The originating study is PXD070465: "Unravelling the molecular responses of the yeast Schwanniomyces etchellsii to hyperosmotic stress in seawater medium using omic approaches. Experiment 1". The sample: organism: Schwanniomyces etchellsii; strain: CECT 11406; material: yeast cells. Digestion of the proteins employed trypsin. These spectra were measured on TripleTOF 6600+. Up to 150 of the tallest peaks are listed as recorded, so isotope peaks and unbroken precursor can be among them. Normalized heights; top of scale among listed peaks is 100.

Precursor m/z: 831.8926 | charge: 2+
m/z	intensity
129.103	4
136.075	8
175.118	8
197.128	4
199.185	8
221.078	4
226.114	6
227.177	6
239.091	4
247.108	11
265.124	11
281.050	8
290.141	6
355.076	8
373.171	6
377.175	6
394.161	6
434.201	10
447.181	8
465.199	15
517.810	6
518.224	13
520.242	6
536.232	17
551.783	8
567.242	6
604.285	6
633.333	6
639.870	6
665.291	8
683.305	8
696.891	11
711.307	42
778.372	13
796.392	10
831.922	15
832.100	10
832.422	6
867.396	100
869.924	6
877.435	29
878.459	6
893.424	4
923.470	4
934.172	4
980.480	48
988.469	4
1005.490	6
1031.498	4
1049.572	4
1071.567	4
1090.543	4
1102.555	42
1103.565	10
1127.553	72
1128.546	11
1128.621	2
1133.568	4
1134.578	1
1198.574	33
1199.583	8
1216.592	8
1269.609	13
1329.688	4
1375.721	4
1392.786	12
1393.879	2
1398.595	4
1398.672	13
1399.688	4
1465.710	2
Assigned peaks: Y immonium at 136.075; y1 at 175.118; b2-H2O at 247.108; y2 at 290.141; int TEAA at 373.171; y3 at 377.175; b3 at 394.161; y4 at 434.201; b4-H2O at 447.181; b4 at 465.199; b5-H2O at 518.224; b5 at 536.232; b6-H2O at 665.291; b6 at 683.305; y6 at 711.307; b7-H2O at 778.372; b7 at 796.392; y8 at 867.396; y9 at 980.480; y10 at 1127.553; y11 at 1198.574; y11 isotope at 1199.583; y12 at 1269.609; y13 at 1398.672; y13 isotope at 1399.688
Shortlist:
#1 YTEAAFLGVNYGSDR	near certain
Mods: none
Molecular formula: C74H107N19O25
Precursor mass error: +1.3 ppm
Bond coverage: 11 of 14
Observed mass: 1661.771 Da
Order not fixed by the main ion series: Y1-T2, G8-V9, N10-Y11